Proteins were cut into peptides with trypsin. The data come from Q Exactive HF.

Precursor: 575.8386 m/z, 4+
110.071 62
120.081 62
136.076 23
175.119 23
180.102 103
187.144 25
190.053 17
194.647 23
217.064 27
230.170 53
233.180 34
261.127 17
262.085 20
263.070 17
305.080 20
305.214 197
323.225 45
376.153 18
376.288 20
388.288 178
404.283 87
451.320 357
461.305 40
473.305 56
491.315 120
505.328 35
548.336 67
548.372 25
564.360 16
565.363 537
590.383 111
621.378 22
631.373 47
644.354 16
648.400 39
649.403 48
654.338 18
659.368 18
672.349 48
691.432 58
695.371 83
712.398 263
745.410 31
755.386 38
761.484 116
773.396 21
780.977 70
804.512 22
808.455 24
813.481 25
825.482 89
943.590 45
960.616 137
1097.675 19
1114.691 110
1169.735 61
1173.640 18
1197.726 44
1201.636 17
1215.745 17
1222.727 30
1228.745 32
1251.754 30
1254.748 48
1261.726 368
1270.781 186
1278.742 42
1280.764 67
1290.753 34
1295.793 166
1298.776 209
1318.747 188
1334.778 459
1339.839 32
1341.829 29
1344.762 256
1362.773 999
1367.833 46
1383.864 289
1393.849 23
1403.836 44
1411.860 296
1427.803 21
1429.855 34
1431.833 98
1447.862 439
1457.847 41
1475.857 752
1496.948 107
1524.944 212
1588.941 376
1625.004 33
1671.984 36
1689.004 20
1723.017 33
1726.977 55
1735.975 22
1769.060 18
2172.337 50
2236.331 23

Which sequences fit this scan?
1. [TMTpro]-VSVTIRPGM[Oxidation]TLLM[Oxidation]NK[TMTpro] - very strong

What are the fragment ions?
internal LM[Oxidation] 261.127 | internal M[Oxidation]N 262.085 | intact tag 305.214 | a1 376.288 | b1 404.283 | y1 451.320 | b2-H2O 473.305 | b2 491.315 | y2-NH3 548.336 | y2 565.363 | b3 590.383 | y3-CH4SO 648.400 | b4 691.432 | y3-NH3 695.371 | y3 712.398 | y4-CH4SO 761.484 | b5 804.512 | y4-NH3 808.455 | y4 825.482 | b6-NH3 943.590 | b6 960.616 | b8 1114.691 | b9-CH4SO 1197.726 | b9 1261.726 | b10-CH4SO 1298.776 | a10 1334.778 | b10-H2O 1344.762 | b10 1362.773 | b11-CH4SO 1411.860 | a11 1447.862 | b11-H2O 1457.847 | b11 1475.857 | b12-CH4SO 1524.944 | b12 1588.941 | b13-CH4SO 1671.984 | b13 1735.975